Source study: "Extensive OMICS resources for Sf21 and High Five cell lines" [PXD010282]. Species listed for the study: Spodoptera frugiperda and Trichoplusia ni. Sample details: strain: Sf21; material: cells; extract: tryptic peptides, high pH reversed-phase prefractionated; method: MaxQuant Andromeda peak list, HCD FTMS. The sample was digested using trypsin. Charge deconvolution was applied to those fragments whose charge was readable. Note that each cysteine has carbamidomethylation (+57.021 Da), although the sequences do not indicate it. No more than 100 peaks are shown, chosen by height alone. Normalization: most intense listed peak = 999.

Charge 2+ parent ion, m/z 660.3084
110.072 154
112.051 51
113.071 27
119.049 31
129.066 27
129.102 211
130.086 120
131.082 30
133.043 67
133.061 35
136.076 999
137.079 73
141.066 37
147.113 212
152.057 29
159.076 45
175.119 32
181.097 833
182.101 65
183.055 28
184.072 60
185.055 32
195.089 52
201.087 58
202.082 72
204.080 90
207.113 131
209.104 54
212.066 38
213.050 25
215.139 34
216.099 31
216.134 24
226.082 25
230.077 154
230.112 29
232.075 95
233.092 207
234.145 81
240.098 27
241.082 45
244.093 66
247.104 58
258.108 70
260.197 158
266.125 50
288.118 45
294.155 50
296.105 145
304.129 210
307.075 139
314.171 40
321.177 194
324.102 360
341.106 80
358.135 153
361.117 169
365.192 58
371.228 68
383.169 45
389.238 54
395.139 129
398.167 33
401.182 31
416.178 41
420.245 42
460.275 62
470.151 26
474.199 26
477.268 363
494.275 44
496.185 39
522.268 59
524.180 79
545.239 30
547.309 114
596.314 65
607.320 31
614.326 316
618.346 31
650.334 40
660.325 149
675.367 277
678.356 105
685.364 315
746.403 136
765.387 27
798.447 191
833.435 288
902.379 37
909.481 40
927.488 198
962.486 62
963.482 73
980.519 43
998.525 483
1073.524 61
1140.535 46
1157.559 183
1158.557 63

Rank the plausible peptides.
NDQESAGASAELK
Probability correct: 99%

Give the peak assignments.
| m/z | ion |
|---|---|
| 833.44 | y9+ |
| 675.37 | y7+ |
| 147.11 | y1+ |
| 129.10 | y1-H2O+ |
| 260.20 | y2+ |
| 230.08 | b2+ |
| 358.14 | b3+ |
| 746.40 | y8+ |
| 130.09 | y1-NH3+ |
| 547.31 | y5+ |
| 341.11 | b3-NH3+ |
| 963.48 | y10+ 13C |
| 202.08 | a2+ |
| 371.23 | y3-H2O+ |
| 460.28 | y4+ |
| 962.49 | y10+ |
| 365.19 | y8-NH3++ |
| 389.24 | y3+ |
| 288.12 | int(ESA) |
| 416.18 | int(QESA) |
| 314.17 | int(AEL) |
| 212.07 | b2-H2O+ |
| 216.10 | int(SAG) |
| 618.35 | y6+ |
| 230.11 | int(ASA) |
| 470.15 | b4-NH3+ |
| 213.05 | b2-NH3+ |

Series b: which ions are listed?
b2 and b3.

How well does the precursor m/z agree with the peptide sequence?
With a calculated m/z of 660.3073, the error comes to +1.6 ppm.